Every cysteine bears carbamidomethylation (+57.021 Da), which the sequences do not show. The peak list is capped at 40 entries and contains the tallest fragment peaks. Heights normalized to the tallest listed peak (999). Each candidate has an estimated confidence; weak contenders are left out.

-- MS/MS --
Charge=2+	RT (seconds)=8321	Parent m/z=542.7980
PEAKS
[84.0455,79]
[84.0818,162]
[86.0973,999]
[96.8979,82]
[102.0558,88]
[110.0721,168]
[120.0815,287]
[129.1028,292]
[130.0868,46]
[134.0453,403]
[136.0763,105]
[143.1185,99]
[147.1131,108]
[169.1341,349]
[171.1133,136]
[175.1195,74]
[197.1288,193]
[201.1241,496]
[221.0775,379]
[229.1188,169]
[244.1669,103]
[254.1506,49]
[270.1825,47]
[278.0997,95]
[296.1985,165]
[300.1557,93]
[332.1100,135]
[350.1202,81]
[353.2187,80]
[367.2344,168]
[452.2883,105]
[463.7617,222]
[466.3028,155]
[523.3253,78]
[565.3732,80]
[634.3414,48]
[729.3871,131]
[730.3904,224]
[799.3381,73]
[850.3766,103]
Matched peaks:
ion	m/z
y1 +D	134.0453
y2 +S	221.0775
y3 +E	350.1202
b3 +VGI	270.1825
b4 +P	367.2344
b5 +V	466.3028
b6 +V	565.3732
y3-18	332.1100
a2	129.1028
int(PVV)	296.1985
int(AVE)	300.1557
immonium E-18	84.0455
immonium L/I	86.0973
immonium E	102.0558
Call: VGIPVVAVESD
Probability: 99%
Modified residues: none
Precursor error: +0.2 ppm
Bonds covered: 7 of 10
Protein: Peroxisomal bifunctional enzyme (Ehhadh, Q9DBM2)
Organism: Mus musculus

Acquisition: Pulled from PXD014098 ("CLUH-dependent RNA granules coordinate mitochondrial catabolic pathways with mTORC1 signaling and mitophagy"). The specimen is from Mus musculus. Proteins extracted in 4% SDS, acetone precipitated, reduced/alkylated, LysC/trypsin digested, SDB-RPS StageTip desalted; Easy nLC 1000 with 50 cm C18 column, 240 min gradient, Q Exactive Plus DDA top10 HCD; MaxQuant LFQ. Sample details: material: primary hepatocytes; genotype: liver-specific Cluh knockout. The digesting enzyme was trypsin. Fragmentation type: HCD.